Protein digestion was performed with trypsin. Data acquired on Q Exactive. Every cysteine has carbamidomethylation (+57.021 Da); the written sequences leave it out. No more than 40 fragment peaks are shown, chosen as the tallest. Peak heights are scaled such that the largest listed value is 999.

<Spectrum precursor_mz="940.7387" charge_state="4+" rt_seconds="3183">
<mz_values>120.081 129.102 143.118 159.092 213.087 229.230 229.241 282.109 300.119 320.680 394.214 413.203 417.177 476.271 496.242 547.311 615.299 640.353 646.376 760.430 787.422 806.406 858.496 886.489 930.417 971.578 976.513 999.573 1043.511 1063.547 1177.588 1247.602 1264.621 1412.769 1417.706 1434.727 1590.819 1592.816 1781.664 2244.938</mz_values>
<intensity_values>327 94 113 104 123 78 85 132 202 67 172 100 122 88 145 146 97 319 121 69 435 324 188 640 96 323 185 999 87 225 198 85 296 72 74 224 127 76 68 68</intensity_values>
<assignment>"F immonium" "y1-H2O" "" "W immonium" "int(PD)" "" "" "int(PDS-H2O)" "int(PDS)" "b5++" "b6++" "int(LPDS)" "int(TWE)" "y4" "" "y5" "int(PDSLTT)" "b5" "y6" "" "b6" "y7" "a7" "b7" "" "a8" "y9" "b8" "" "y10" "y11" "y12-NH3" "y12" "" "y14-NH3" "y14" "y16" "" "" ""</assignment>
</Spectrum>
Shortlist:
1. RNQLQFVLPDSLTTWEIQGVGISNSGICVADTLK, 0.90
Mods: only the fixed ones
Theoretical neutral mass: 3758.9302 Da
Precursor error: -1.2 ppm
Matched intensity: 87%
Order not shown by the fragments: R1-Q5, P9-Q18, G19-V20, G21-I22, G26-I27, D31-K34